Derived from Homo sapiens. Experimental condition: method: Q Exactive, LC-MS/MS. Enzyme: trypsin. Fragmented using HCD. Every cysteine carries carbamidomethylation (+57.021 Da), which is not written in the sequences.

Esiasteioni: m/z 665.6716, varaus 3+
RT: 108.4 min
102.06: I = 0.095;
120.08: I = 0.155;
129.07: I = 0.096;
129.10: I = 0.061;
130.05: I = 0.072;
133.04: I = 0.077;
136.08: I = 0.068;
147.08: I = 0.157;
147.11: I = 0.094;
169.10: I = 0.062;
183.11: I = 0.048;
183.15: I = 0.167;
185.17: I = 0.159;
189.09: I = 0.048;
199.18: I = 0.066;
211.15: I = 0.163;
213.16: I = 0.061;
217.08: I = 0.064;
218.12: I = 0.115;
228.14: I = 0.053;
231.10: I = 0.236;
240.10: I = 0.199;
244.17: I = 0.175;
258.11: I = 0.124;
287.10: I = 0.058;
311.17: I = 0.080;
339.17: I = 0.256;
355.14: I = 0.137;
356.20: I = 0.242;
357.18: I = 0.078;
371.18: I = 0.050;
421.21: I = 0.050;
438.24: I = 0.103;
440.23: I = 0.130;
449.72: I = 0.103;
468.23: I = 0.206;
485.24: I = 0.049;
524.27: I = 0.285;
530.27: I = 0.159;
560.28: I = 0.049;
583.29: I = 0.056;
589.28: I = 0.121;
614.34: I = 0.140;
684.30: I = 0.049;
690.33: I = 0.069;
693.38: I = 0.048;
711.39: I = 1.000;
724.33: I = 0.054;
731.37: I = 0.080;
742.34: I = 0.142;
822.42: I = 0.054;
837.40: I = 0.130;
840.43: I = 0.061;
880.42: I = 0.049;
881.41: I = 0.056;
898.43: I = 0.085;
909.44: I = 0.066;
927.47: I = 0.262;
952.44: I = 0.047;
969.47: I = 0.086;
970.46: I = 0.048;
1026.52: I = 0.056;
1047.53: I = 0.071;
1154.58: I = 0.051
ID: EQVVNGDVGAVSEPPCLPK (confidence 99%)
Chemical formula: C85H139N23O30S | Bonds covered: 11 of 18 | Taxon: Homo sapiens | Precursor neutral mass: 1993.993 Da
Labelled peaks:
711.39  y6
927.47  y8
339.17  b3-H2O
356.20  y6++
468.23  int(PPCL)
240.10  b2-H2O
244.17  y2
183.15  int(LP-CO)
211.15  int(LP)
742.34  b7
614.34  y5
355.14  int(PPC)
258.11  b2
438.24  b4-H2O
129.07  int(GA)
102.06  a1
147.11  y1
969.47  b10
898.43  b9
357.18  b3
133.04  imm. C(cam)
217.08  int(SE)
840.43  y7
129.10  y1-H2O
287.10  int(NGD)
881.41  b9-NH3
724.33  b7-H2O
822.42  y7-H2O
228.14  int(QV)
371.18  int(PCL)
880.42  b9-H2O
189.09  int(SE-CO)
952.44  b10-NH3